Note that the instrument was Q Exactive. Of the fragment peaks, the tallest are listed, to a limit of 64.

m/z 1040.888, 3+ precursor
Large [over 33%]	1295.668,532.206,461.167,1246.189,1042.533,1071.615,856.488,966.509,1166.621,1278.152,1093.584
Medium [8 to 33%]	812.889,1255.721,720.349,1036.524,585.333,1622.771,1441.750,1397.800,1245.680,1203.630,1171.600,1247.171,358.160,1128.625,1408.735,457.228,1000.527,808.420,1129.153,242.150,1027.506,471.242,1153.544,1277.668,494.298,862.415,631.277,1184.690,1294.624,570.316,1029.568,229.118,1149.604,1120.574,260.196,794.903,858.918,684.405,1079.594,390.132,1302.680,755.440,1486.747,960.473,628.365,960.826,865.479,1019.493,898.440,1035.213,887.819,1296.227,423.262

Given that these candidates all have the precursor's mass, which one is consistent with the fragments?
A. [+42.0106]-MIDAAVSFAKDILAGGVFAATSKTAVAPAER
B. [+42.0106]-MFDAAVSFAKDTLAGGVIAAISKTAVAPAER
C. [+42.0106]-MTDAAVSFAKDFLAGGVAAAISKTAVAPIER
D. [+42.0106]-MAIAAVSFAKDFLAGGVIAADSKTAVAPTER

[+42.0106]-MTDAAVSFAKDFLAGGVAAAISKTAVAPIER, candidate C. How many b and y ions match? 2 for A, 5 for B, 18 for C and 2 for D.

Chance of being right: 0.99
Fragment matches:
242.15  internal AAV
390.13  b3
461.17  b4
532.21  b5
585.33  y5
628.37  y12 2+
631.28  b6
684.41  y6
720.35  b13 2+
755.44  y7
812.89  b16 2+
856.49  y8
862.42  b17 2+
960.47  b20-NH3 2+
1035.21  precursor-NH3 3+
1071.62  y10
1128.63  y23 2+
1184.69  y11
1245.68  y25 2+
1246.19  y25 2+ 13C
1255.72  y12
1295.67  b27-NH3 2+
1397.80  y14